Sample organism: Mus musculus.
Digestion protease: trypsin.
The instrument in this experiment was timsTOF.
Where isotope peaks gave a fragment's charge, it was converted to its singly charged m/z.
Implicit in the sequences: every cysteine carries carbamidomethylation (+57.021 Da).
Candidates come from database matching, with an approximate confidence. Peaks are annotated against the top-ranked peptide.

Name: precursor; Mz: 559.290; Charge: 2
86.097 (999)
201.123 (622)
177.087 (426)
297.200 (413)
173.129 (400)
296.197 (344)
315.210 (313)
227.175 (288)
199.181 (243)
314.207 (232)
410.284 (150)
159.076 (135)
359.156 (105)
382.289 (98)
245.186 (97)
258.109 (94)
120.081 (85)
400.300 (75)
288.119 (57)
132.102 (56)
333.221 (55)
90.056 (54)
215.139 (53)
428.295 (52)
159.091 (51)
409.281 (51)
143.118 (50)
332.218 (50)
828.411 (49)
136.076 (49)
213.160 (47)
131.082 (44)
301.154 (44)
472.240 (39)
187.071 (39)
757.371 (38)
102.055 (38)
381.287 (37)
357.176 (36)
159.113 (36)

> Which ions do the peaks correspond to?
90.06 -> y1, 177.09 -> y2, 159.08 -> b2, 288.12 -> b3, 359.16 -> b4, 472.24 -> b5, 757.37 -> b8, 828.41 -> b9, 131.08 -> a2, 258.11 -> int(GEA), 357.18 -> int(VDAA), 86.10 -> imm(L/I), 102.06 -> imm(E)

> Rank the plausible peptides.
* TGEAIVDAALSA: 99%

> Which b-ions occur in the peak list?
b2, b3, b4, b5, b8 and b9.

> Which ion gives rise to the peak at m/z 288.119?
Peak m/z 288.119 -> b3: the first 3 residues (TGE), charge 1+.

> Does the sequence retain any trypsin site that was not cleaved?
Missed cleavages: none.